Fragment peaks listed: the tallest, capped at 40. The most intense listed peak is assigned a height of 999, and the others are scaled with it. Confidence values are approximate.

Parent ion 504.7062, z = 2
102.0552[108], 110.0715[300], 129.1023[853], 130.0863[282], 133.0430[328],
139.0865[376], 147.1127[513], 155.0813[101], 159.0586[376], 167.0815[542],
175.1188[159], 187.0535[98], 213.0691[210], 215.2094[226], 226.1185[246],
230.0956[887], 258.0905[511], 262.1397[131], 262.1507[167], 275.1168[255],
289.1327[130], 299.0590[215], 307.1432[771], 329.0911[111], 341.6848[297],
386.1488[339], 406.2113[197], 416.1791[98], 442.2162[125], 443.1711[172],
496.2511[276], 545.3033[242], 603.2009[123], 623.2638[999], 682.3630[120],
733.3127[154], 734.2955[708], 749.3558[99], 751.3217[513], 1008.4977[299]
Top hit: [+26.0157]-C[+57.0215]AQGC[+57.0215]VC[+57.0215]K - 0.90
Intensity explained: 62%
Stretches of unproven order: none
Marked peaks: {"y1-H2O": 129.1023, "y1-NH3": 130.0863, "Imm-C(cam)": 133.0430, "y1": 147.1127, "a1": 159.0586, "b1": 187.0535, "a2": 230.0956, "b2": 258.0905, "y2-H2O": 289.1327, "y2": 307.1432, "b3": 386.1488, "y3": 406.2113, "b4": 443.1711, "b5": 603.2009, "y5": 623.2638, "y6-NH3": 734.2955, "y6": 751.3217}

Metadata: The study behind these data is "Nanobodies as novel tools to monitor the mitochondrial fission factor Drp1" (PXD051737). Taxon: Homo sapiens. Recorded for this sample: strain: U2OS; material: cell lysate pull-down (bound fraction); extract: nanotrap immunoprecipitation. Digestion: trypsin. The experiment used Q Exactive HF as its mass spectrometer. Multiply charged fragments may be listed at their singly charged m/z, since the data were charge-deconvoluted.